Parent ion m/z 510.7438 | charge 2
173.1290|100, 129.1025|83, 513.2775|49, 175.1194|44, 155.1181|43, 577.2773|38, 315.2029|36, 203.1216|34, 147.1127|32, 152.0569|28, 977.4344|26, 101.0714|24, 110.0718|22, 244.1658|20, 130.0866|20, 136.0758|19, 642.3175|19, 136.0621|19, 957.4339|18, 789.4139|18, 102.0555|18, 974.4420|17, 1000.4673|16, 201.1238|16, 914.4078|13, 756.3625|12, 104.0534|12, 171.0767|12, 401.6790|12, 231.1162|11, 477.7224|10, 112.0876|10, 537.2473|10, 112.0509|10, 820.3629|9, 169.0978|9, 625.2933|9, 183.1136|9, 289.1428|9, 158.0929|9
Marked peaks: 173.1290 [a2], 513.2775 [y5-CH4SO], 175.1194 [y1], 577.2773 [y5], 101.0714 [Imm-Q], 201.1238 [b2], 756.3625 [y7-CH4SO], 104.0534 [Imm-M], 401.6790 [y7-H2O(2+)], 112.0876 [Imm-R-NH3], 820.3629 [y7], 183.1136 [b2-H2O], 289.1428 [y5(2+)], 158.0929 [y1-NH3]
Top hit: TVQDPM[Oxidation]TGR, 90%
Mods: oxidation on M6 | Formula: C40H69N13O16S | Monoisotopic mass: 1019.4706 Da | Error: +2.4 ppm | Explained intensity: 38% | Backbone bonds with an ion: 3 of 8

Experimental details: The origin of the sample is Homo sapiens. Sample conditions: strain: HCT116 RAD21-mAID-mClover OsTIR1; material: chromatin-bound protein immunoprecipitate. Digest: trypsin. The instrument used was Q Exactive. Fragment m/z values are singly charged equivalents where a charge could be assigned, and as recorded otherwise.